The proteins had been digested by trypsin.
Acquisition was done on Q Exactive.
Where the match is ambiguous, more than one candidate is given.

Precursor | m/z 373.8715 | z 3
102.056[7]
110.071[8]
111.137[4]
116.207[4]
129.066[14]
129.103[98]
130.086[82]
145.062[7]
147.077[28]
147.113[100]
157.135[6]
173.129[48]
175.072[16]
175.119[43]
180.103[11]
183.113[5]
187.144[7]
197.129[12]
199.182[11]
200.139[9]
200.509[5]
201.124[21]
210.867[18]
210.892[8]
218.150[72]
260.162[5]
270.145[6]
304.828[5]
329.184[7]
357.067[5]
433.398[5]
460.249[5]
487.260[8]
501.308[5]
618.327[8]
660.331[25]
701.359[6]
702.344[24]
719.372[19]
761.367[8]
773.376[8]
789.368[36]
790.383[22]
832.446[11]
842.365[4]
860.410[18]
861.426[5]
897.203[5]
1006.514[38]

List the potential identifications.
ISSLTRDEAK (confident)

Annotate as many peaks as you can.
147.113 -> y1 +K, 218.150 -> y2 +A, 618.327 -> y5 +RDE, 719.372 -> y6 +T, 832.446 -> y7 +L, 460.249 -> y8^2 +S, 1006.514 -> y9 +S, 201.124 -> b2 +IS, 487.260 -> b9^2, 129.103 -> y1-H2O, 130.086 -> y1-NH3, 200.139 -> y2-H2O, 329.184 -> y3-H2O, 701.359 -> y6-H2O, 702.344 -> y6-NH3, 183.113 -> b2-H2O, 270.145 -> b3-H2O, 173.129 -> a2, 260.162 -> a3, 147.077 -> int. SS-CO, 175.072 -> int. SS, 102.056 -> imm. E

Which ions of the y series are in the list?
y1, y2, y5, y6, y7, y8 and y9.

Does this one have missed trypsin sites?
Yes: after R6 (1 in all).

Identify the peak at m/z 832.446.
Peak m/z 832.446 -> y7: the last 7 residues (LTRDEAK), charge 1+.

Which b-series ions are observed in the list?
b2 and b9.